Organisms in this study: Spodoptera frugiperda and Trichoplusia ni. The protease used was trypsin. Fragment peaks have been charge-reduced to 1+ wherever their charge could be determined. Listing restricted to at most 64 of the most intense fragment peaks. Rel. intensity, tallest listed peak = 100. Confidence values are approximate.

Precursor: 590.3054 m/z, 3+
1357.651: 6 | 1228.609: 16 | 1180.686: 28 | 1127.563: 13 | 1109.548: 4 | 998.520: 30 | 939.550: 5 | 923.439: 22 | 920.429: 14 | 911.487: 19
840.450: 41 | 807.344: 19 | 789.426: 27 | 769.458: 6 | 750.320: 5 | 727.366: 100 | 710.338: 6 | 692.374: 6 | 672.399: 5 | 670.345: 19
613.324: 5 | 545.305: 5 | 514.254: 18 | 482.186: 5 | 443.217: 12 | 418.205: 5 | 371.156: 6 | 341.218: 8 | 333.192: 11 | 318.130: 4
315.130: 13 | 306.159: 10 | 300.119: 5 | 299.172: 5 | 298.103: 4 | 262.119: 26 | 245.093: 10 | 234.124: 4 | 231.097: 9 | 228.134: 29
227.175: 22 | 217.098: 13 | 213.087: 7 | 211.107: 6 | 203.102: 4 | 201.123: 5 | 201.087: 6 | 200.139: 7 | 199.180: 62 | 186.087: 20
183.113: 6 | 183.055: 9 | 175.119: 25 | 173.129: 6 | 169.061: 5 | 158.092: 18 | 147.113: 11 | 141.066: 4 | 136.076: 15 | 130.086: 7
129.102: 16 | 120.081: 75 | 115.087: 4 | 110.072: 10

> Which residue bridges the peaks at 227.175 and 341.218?
The gap comes to 114.043. The residue that fits is asparagine (N), residue mass 114.043.

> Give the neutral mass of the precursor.
The neutral mass is 1767.894 Da, from (m/z − 1.00728) × 3.

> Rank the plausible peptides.
ILNAETESAIGGVAHMR (0.99)

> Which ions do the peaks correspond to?
175.119 -> y1, 306.159 -> y2, 443.217 -> y3, 514.254 -> y4, 613.324 -> y5, 670.345 -> y6, 727.366 -> y7, 840.450 -> y8, 911.487 -> y9, 998.520 -> y10, 1127.563 -> y11, 1228.609 -> y12, 1357.651 -> y13, 227.175 -> b2, 341.218 -> b3, 158.092 -> y1-NH3, 710.338 -> y7-NH3, 1109.548 -> y11-H2O, 199.180 -> a2, 186.087 -> NA internal, 200.139 -> LN-CO internal, 201.087 -> AE internal, 203.102 -> ET-CO internal, 213.087 -> ET-H2O internal, 228.134 -> LN internal, 231.097 -> ET internal, 299.172 -> LNA internal, 300.119 -> TES-H2O internal, 315.130 -> NAE internal, 318.130 -> TES internal, 110.072 -> Imm-H

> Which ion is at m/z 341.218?
You are looking at b3 at m/z 341.218, which corresponds to the first 3 residues (ILN), charge 1+.

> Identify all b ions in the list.
b2 and b3.